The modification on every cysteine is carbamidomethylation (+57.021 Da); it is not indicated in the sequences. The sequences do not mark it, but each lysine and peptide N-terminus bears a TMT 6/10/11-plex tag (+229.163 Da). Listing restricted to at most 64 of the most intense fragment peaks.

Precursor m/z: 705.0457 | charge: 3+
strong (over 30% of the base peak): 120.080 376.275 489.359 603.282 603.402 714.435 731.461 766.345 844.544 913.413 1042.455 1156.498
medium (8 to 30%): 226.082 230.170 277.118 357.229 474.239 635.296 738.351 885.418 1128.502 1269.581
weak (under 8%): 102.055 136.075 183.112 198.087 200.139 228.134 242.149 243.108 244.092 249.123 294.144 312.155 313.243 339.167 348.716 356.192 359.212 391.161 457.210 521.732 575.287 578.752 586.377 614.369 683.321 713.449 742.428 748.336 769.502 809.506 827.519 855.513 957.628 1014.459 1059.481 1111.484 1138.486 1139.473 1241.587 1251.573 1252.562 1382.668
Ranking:
1. EDEYFENIIQNLK [99%]
PTMs: only the fixed ones
Theoretical neutral mass: 2112.1145 Da
Mass error: +0.4 ppm
Protein: Neprilysin (MME, A0ABI7WS94)
Species: Felis catus
Order taken from the database: none
Peak labels: imm(E) at 102.055, imm(F) at 120.080, imm(Y) at 136.075, NI-CO internal at 200.139, EN-H2O internal at 226.082, NI internal at 228.134, intact tag at 230.170, IQ internal at 242.149, QN internal at 243.108, EN internal at 244.092, FE-CO internal at 249.123, FE internal at 277.118, IQN internal at 356.192, b1 at 359.212, y1 at 376.275, FEN internal at 391.161, b2 at 474.239, y2 at 489.359, a3 at 575.287, y3-NH3 at 586.377, b3 at 603.282, y3 at 603.402, y4-H2O at 713.449, y4-NH3 at 714.435, y4 at 731.461, a4 at 738.351, b4-H2O at 748.336, b4 at 766.345, y5-NH3 at 827.519, y5 at 844.544, a5 at 885.418, b5 at 913.413, y6 at 957.628, a6 at 1014.459, b6 at 1042.455, a7 at 1128.502, b7-H2O at 1138.486, b7-NH3 at 1139.473, b7 at 1156.498, a8 at 1241.587, b8-H2O at 1251.573, b8-NH3 at 1252.562, b8 at 1269.581, b9 at 1382.668

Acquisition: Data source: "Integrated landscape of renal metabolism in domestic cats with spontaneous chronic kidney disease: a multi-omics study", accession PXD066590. Source organism: Felis catus. Sample conditions: material: kidney medulla. Proteins were proteolysed with trypsin. MS instrument: Orbitrap Fusion Lumos.